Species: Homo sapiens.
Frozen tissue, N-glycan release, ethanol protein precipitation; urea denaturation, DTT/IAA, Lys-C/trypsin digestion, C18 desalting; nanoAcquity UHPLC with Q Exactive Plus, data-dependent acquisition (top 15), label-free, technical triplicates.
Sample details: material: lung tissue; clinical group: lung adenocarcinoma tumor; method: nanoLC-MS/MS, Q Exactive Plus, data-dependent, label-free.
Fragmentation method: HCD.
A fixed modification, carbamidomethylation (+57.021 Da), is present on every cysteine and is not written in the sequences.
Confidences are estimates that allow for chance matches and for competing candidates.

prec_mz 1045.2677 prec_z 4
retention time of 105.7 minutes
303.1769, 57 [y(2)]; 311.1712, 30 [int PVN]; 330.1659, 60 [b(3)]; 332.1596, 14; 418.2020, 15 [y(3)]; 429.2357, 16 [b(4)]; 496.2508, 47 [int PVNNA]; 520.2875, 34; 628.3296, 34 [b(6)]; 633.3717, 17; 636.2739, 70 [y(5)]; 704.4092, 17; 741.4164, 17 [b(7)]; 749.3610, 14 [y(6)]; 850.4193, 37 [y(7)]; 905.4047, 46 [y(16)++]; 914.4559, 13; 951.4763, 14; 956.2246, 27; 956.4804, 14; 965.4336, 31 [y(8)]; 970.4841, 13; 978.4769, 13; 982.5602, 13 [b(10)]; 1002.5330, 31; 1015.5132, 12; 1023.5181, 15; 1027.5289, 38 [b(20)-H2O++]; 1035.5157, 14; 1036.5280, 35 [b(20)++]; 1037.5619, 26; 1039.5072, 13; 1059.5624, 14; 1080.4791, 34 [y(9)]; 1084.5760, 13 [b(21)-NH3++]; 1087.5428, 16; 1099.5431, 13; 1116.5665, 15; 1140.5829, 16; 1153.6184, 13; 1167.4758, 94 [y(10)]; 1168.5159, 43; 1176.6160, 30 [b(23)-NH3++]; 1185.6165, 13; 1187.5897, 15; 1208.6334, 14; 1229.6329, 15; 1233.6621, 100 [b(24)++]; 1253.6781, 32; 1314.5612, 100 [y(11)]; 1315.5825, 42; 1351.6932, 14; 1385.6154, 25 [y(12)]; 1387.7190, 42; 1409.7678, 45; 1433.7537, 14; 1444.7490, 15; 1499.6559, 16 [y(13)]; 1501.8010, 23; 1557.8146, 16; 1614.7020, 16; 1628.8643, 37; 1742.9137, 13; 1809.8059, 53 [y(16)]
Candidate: TDLVAQLGLASALRPDGEYTLLAPVNNAFSDDTLSMDQR 0.99
Mods: none
Calculated mass: 4177.0638 Da
Error: -5.3 ppm
Species: Homo sapiens